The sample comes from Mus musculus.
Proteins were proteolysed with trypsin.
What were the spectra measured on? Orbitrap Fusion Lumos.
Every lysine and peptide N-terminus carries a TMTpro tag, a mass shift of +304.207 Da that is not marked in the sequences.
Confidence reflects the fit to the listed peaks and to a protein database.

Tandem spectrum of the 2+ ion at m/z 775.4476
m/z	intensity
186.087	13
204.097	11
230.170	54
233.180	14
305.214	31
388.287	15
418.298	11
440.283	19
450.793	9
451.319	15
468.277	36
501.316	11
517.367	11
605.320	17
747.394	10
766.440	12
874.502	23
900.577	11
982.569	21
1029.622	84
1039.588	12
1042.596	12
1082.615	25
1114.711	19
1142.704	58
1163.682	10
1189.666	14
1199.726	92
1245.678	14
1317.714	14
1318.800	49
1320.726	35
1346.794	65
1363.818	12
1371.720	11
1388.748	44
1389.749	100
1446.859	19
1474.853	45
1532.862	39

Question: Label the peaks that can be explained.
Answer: 204.097 is y(2), 1082.615 is y(7), 468.277 is b(1), 900.577 is b(2), 1029.622 is b(3), 1142.704 is b(4), 1199.726 is b(5), 1346.794 is b(6), 1474.853 is b(7), 186.087 is y(2)-H2O, 440.283 is a(1), 1114.711 is a(4), 1318.800 is a(6), 1446.859 is a(7), 766.440 is parent-H2O^2, 305.214 is intact tag

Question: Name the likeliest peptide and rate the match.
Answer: YKELGFQG
Posterior probability: 99%
Alternative assignments: none close

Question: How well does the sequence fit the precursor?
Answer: Computed m/z 775.4471, giving +0.6 ppm error.

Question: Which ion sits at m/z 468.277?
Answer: m/z 468.277 is identified as b(1), representing the first residue (Y), charge 1+.

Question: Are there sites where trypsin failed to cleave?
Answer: 1, located after K2.

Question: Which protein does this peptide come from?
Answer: Myoglobin (Mb, P04247), residues 147 to 154 (not unique: other genes encoding it, 1).